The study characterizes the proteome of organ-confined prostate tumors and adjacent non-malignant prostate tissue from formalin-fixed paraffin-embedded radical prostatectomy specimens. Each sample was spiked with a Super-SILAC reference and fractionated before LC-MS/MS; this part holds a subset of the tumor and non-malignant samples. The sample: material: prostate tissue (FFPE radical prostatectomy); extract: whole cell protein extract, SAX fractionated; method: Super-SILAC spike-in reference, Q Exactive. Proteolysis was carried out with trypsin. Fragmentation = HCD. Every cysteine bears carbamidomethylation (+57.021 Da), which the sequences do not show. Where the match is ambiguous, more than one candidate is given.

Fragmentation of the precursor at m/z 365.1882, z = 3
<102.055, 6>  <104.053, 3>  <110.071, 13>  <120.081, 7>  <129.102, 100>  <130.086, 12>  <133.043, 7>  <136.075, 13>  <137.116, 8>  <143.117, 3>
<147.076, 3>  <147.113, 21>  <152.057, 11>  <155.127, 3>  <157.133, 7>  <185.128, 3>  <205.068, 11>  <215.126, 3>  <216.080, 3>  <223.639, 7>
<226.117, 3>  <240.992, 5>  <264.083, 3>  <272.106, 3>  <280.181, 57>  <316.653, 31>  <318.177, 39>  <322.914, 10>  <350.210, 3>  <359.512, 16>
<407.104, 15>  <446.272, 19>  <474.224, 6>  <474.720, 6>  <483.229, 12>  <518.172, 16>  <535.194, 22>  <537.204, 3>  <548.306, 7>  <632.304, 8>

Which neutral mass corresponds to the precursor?
Neutral mass = 3 × (m/z − 1.00728) = 1092.543 Da.

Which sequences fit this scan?
KCMDLKGNK
Estimated confidence: 0.99

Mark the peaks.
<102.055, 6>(?)  <104.053, 3>(imm. M)  <110.071, 13>(?)  <120.081, 7>(?)  <129.102, 100>(y1-H2O)  <130.086, 12>(y1-NH3)  <133.043, 7>(imm. C(cam))  <136.075, 13>(?)  <137.116, 8>(?)  <143.117, 3>(?)
<147.076, 3>(?)  <147.113, 21>(y1)  <152.057, 11>(?)  <155.127, 3>(?)  <157.133, 7>(?)  <185.128, 3>(?)  <205.068, 11>(?)  <215.126, 3>(y4-NH3^2+)  <216.080, 3>(?)  <223.639, 7>(y4^2+)
<226.117, 3>(?)  <240.992, 5>(?)  <264.083, 3>(?)  <272.106, 3>(b2-NH3)  <280.181, 57>(y5^2+)  <316.653, 31>(?)  <318.177, 39>(y3)  <322.914, 10>(?)  <350.210, 3>(?)  <359.512, 16>(precursor-NH3^3+)
<407.104, 15>(int(CMD))  <446.272, 19>(y4)  <474.224, 6>(b8^2+)  <474.720, 6>(y8-NH3^2+)  <483.229, 12>(y8^2+)  <518.172, 16>(b4-NH3)  <535.194, 22>(b4)  <537.204, 3>(?)  <548.306, 7>(?)  <632.304, 8>(?)